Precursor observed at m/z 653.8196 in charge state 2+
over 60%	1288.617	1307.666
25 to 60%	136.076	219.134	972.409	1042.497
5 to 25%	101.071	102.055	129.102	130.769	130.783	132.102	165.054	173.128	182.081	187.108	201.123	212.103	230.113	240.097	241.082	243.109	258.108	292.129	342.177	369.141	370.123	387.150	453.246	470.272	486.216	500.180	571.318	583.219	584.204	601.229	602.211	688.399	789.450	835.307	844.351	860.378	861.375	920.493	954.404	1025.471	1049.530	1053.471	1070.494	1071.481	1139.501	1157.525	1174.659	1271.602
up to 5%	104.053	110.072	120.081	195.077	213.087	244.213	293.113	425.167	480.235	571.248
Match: QEEMTKNQVSL
How sure: high, 99%
Other possibilities: none in contention
Modified residues: none | Chemical formula: C53H91N15O21S | Theoretical neutral mass: 1305.6235 Da | Mass error: +0.9 ppm | Intensity explained: 45% | Bond coverage: 7 of 10 | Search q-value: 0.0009 | Protein match: Immunoglobulin heavy constant gamma 4 (IGHG4, P01861) | Location: 235-245 | Organism: Homo sapiens | Observed mass: 1305.625 Da | Stretches of unproven order: Q1-E2, K6-N7, Q8-V9
Annotated peaks: 972.41 (b8-NH3); 219.13 (y2); 1049.53 (y9); 370.12 (b3-NH3); 241.08 (b2-NH3); 1071.48 (b9-NH3); 132.10 (y1); 101.07 (a1); 258.11 (b2); 861.38 (b7); 789.45 (y7); 1070.49 (b9-H2O); 230.11 (a2); 920.49 (y8); 1157.53 (b10-H2O); 688.40 (y6); 243.11 (int(NQ)); 240.10 (b2-H2O); 602.21 (b5-NH3); 387.15 (b3); 601.23 (b5-H2O); 342.18 (int(NQV)); 102.06 (immonium E); 500.18 (b4-H2O); 187.11 (int(VS)); 844.35 (b7-NH3); 201.12 (y2-H2O); 470.27 (int(KNQV)); 369.14 (b3-H2O); 486.22 (b8-H2O²⁺); 104.05 (immonium M)

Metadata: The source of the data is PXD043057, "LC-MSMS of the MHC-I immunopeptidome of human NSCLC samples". Taxon: Homo sapiens. Sample details: material: lung tumor tissue; clinical group: non-small cell lung carcinoma; extract: MHC class I immunoprecipitation (W6/32), eluted peptides. No digest: the peptides were measured without adding a protease. MS/MS acquired on orbitrap.